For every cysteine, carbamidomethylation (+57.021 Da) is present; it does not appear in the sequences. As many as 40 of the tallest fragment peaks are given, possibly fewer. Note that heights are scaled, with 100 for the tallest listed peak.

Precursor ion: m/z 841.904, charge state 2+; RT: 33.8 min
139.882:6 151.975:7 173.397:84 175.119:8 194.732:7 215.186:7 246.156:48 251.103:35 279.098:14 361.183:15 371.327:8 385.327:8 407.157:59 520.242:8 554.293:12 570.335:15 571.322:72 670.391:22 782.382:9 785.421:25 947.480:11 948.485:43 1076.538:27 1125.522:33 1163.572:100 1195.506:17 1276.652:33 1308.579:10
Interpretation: DYQISQYDVPIN(+0.98)AR, probability 99%
Modified residues: deamidation on N12; Calculated monoisotopic mass: 1681.7948 Da; Bond coverage: 11 of 13; Source protein: Aspartyl/glutamyl-tRNA(Asn/Gln) amidotransferase subunit B (gatB, A0A0D8FYL8); Protein's organism: Ferrimicrobium acidiphilum; Observed mass: 1681.793 Da; Order not fixed by the main ion series: D1-Y2, P10-I11
Labelled peaks: 175.119 is y1, 246.156 is y2, 251.103 is a2, 279.098 is b2, 361.183 is y3, 407.157 is b3, 520.242 is b4, 554.293 is y5-NH3, 571.322 is y5, 670.391 is y6, 785.421 is y7, 948.485 is y8, 1076.538 is y9, 1163.572 is y10, 1276.652 is y11

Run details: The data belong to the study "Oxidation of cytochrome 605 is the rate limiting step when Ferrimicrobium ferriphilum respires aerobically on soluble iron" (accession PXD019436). This one is from Ferrimicrobium acidiphilum DSM 19497. Experimental condition: run type: fraction series; strain: DSM 19497; material: cells; fraction: basic reverse phase fraction 06. Peptides were produced with trypsin as the protease. For these measurements the instrument was Orbitrap Fusion and fragmentation was done by HCD.